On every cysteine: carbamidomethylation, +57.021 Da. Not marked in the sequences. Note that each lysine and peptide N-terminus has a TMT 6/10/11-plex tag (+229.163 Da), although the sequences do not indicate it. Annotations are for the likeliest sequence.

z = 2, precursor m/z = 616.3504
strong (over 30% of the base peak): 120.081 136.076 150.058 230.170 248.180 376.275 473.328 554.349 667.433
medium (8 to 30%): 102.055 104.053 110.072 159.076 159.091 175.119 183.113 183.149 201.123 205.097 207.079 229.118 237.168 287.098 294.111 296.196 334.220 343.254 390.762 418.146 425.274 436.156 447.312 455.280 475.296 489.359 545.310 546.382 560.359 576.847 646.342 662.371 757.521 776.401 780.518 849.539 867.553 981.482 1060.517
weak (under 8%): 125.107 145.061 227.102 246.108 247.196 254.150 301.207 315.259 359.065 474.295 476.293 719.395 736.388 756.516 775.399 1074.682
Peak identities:
m/z 150.058: y1+ +M
m/z 207.079: y2+ +G
m/z 294.111: y3+ +S
m/z 455.280: b3+ +GPA
m/z 554.349: b4+ +V
m/z 667.433: b5+ +I
m/z 780.518: b6+ +I
m/z 867.553: b7+ +S
m/z 849.539: b7-H2O+
m/z 246.108: internal-SAS
m/z 104.053: imm M
m/z 230.170: cleaved tag
Assignment: GPAVIISASGM (prob. 99%)
PTMs: only the fixed ones; Calculated monoisotopic mass: 1230.6845 Da; Cleavages seen: 8 of 10; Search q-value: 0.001; Taxon: Oceanidesulfovibrio marinus; Termini: one end was not made by the enzyme; Order not shown by the fragments: G1-A3

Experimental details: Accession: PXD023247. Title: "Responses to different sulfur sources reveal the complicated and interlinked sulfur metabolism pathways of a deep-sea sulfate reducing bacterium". Sample organism: Oceanidesulfovibrio marinus. Cleaved with trypsin. Mass spectrometer Q Exactive Plus, fragmentation HCD.